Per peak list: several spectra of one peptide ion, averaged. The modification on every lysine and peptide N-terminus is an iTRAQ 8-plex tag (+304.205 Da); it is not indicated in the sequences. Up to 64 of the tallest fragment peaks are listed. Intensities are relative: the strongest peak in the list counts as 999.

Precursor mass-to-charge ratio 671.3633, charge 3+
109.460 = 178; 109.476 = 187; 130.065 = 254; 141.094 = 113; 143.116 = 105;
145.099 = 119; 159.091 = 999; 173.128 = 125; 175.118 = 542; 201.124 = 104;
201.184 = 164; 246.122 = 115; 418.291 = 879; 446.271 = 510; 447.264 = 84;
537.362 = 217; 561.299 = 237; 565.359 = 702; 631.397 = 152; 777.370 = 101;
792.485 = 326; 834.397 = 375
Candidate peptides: {"LFIGGLSWGTDDASLR": "near certain"}
Explained intensity: 78% | Backbone bonds with an ion: 8 of 15 | Protein: Glycine-rich RNA-binding protein 2, mitochondrial (RBG2, Q9SVM8) | Residues whose order the peaks leave open: I3-G5, L6-W8, T10-D11, A13-L15
Identified fragments: 159.091 [imm(W)], 173.128 [internal-LS-CO], 175.118 [y1], 201.124 [internal-LS], 418.291 [b1], 446.271 [y4], 537.362 [a2], 561.299 [y5], 565.359 [b2], 777.370 [y7], 792.485 [b5], 834.397 [y8]

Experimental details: The specimen is from Arabidopsis thaliana. Which fragmentation method? HCD.